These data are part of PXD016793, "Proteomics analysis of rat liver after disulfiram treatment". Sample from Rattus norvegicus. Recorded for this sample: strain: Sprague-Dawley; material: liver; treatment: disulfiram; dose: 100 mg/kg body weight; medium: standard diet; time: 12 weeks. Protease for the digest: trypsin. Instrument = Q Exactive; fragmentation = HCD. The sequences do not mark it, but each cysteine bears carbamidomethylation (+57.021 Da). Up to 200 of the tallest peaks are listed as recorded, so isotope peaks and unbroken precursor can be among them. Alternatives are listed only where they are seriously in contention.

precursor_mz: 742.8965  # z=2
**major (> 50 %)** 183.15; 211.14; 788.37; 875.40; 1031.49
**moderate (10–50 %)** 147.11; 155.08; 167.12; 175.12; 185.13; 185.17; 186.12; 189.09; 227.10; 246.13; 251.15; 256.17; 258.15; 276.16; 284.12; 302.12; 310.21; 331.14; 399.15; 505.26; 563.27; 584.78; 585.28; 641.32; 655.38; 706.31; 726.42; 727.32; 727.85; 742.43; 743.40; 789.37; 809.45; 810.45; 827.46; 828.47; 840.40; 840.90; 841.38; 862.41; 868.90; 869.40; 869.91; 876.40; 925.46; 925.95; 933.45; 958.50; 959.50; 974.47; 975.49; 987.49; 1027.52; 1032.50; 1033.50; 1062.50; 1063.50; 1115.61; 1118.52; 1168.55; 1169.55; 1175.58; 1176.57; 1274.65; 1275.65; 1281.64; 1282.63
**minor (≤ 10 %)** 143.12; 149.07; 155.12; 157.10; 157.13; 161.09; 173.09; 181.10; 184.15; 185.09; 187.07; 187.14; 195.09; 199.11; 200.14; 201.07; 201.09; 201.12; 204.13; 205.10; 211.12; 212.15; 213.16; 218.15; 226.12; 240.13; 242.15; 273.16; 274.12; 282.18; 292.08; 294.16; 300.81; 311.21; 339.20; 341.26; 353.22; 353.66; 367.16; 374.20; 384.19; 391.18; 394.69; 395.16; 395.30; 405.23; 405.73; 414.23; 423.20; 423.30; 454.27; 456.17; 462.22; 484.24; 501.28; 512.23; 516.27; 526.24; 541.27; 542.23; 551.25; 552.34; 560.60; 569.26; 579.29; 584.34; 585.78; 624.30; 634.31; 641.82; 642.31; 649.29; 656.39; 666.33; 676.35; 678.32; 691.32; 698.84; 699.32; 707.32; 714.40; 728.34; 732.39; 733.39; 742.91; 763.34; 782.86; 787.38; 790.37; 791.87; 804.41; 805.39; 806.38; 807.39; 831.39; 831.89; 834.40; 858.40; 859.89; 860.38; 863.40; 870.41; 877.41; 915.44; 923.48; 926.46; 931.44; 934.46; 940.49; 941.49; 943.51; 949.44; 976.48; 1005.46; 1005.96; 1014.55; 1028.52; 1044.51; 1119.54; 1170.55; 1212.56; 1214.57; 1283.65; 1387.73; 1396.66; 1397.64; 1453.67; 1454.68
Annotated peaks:
- 147.11: y1
- 183.15: a2
- 184.15: a2 iso1
- 211.14: b2
- 212.15: b2 iso1
- 258.15: y2-H2O
- 276.16: y2
- 310.21: b3
- 311.21: b3 iso1
- 391.18: y3
- 395.30: a4
- 414.23: internal QLTA
- 423.30: b4
- 462.22: y4
- 552.34: b5
- 563.27: y5
- 579.29: y10-H2O^2+
- 676.35: y6
- 787.38: y7-NH3
- 804.41: y7
- 809.45: b7
- 810.45: b7 iso1
- 915.44: y8-H2O
- 933.45: y8
- 934.46: y8 iso1
- 1062.50: y9
- 1063.50: y9 iso1
- 1175.58: y10
- 1176.57: y10 iso1
- 1274.65: y11
- 1275.65: y11 iso1
- 1387.73: y12
Proposed peptide: PLVLEEQLTADEK
Certainty: very strong
Not ruled out: none
Modifications: none | Chemical formula: C65H109N15O24 | Calculated monoisotopic mass: 1483.7770 Da | Mass error: +1.0 ppm | Share of listed intensity explained: 23% | Organism: Rattus norvegicus | Observed mass: 1483.778 Da | Peptide ends: one end was not made by the enzyme | Residues the ladder does not order: none